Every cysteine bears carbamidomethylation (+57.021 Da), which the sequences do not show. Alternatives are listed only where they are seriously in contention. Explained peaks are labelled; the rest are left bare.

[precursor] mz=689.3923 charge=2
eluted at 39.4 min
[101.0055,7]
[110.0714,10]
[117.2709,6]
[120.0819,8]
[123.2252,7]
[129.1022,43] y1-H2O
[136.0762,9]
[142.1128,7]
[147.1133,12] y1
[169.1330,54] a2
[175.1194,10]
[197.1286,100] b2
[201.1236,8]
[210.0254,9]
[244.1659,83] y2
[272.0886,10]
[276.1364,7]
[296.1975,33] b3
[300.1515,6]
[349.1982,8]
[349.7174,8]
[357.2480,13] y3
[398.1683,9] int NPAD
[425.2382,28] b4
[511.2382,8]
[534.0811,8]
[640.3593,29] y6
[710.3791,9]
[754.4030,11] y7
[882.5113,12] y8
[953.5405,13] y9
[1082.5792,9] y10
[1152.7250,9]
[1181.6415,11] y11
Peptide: (+26.02)-VAVEAKNPADLPK 90%
Modifications: an acetaldehyde adduct on the N-terminus; Calculated mass: 1376.7664 Da; Precursor error: +2.7 ppm; Share of listed intensity explained: 75%; Bond coverage: 9 of 12; Protein match: Elongation factor 2 (EEF2, P13639); Taxon: Homo sapiens; Residues the ladder does not order: V1-A2, P8-D10

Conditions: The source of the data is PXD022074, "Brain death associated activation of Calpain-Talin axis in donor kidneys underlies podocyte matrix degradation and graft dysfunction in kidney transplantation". The sample under study is from Homo sapiens. The study asks whether proteolytic degradation of podocyte cytoskeletal proteins in kidneys donated after brain death relates to post-transplant graft dysfunction. Pooled donor kidney biopsies from suboptimal and good outcome groups were separated by SDS-PAGE, and gel lanes were cut into slices for protein topography and migration analysis (PROTOMAP). Each pool was run in two aliquot lanes. Sample conditions: run type: fraction series; material: kidney cortex biopsy, pooled; fraction: gel slice 08. The proteins were cleaved with trypsin. The spectra were recorded on Q Exactive HF.